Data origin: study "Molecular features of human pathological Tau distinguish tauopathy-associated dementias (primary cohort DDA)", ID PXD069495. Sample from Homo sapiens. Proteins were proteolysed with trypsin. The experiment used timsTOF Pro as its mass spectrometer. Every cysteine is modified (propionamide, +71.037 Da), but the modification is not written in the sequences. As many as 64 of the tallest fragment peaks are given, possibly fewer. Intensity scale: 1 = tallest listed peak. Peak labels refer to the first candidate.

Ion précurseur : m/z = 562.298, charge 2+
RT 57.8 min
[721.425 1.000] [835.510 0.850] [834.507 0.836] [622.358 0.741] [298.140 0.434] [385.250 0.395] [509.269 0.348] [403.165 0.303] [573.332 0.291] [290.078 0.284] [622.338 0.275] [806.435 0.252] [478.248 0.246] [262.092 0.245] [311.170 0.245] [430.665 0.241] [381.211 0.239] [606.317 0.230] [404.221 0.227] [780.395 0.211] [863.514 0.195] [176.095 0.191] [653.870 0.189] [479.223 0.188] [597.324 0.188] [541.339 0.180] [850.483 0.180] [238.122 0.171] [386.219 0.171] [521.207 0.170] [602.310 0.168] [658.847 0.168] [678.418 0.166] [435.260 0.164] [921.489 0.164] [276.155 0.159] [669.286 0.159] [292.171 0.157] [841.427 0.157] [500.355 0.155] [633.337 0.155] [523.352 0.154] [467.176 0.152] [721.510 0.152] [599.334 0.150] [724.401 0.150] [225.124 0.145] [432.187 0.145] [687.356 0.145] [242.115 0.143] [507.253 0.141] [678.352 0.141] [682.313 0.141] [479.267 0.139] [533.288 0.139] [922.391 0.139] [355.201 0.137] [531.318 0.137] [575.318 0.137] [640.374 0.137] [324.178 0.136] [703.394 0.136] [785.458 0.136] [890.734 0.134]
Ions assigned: 381.21 -> y3, 509.27 -> y4, 622.36 -> y5, 721.43 -> y6, 834.51 -> y7, 290.08 -> b2, 403.17 -> b3, 835.51 -> y7 M+1
Possible peptides:
#1 DCLVLQSFK (very high)
Modifications: only the fixed ones | Formula: C50H82N12O15S | Theoretical neutral mass: 1122.5743 Da | Cleavages seen: 5 of 8 | Precursor neutral mass: 1122.581 Da | Order not shown by the fragments: D1-C2, S7-K9